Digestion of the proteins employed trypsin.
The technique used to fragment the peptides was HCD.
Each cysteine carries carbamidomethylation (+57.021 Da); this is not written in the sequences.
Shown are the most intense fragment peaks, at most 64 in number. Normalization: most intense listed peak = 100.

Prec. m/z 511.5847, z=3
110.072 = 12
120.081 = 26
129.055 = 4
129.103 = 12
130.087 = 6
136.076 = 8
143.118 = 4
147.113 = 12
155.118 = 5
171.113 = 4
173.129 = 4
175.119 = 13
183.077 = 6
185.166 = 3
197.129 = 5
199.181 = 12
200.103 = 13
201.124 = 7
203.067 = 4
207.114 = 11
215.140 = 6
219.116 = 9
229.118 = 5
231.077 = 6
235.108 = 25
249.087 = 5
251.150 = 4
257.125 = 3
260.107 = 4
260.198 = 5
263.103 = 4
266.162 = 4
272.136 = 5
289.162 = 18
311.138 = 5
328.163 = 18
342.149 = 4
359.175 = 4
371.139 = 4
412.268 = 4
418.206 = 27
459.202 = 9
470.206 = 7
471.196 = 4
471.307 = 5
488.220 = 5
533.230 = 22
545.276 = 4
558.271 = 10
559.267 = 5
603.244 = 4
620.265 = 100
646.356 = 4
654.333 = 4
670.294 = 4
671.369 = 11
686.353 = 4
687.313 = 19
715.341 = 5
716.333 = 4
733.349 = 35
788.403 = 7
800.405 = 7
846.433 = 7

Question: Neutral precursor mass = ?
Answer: That works out to 1531.732 Da: (m/z − 1.00728) × 3.

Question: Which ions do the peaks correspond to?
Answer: 175.119 [y1], 289.162 [y2], 418.206 [y3], 533.230 [y4], 620.265 [y5], 733.349 [y6], 846.433 [y7], 200.103 [b2], 328.163 [b3], 459.202 [b4], 558.271 [b5], 687.313 [b6], 800.405 [b7], 272.136 [y2-NH3], 603.244 [y5-NH3], 715.341 [y6-H2O], 183.077 [b2-NH3], 311.138 [b3-NH3], 670.294 [b6-NH3], 173.129 [int(LS-CO)], 201.124 [int(LS)], 203.067 [int(SD)], 229.118 [int(VE)], 257.125 [int(QQ)], 260.107 [int(QM)], 359.175 [int(QMV)], 488.220 [int(QMVE)]

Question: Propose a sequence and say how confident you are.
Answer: AQQMVEILSDENR
Confidence: 0.99

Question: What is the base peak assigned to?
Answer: The ion y5 accounts for m/z 620.265: the last 5 residues (SDENR), charge 1+.

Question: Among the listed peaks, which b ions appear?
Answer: b2, b3, b4, b5, b6 and b7.

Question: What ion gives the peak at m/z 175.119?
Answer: The ion y1 accounts for m/z 175.119: the last residue (R), charge 1+.